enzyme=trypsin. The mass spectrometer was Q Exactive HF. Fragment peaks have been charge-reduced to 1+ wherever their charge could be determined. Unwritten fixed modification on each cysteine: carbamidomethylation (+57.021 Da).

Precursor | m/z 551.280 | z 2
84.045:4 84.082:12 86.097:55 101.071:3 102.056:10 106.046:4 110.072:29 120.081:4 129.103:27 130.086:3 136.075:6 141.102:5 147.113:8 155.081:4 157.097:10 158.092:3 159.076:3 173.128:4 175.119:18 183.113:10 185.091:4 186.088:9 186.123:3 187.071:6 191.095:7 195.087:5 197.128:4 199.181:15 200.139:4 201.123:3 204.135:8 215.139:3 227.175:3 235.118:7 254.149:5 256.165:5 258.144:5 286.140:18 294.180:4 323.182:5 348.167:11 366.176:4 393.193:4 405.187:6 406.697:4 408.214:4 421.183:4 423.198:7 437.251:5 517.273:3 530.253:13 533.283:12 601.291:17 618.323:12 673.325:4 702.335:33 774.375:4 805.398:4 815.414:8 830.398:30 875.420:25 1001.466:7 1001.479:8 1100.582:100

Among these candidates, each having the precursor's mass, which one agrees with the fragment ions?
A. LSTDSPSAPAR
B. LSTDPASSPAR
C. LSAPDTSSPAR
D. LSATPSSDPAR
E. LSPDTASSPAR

LSAPDTSSPAR (C). Matching b and y ions: 3 for A, 3 for B, 5 for C, 3 for D and 3 for E.

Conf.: very likely, 90%
Annotation: 86.097 L/I immonium; 158.092 y1-NH3; 173.128 a2; 175.119 y1; 183.113 b2-H2O; 201.123 b2; 254.149 b3-H2O; 406.697 y8-H2O^2+; 517.273 y5; 601.291 y6-NH3; 618.323 y6; 830.398 y8
Probably mixed in: VGEITAHMSR, charge 2, m/z 550.78; its peaks: 157.097 b2; 286.140 b3; 393.193 y3; 530.253 y4; 702.335 y6; 815.414 y7; 1001.479 y9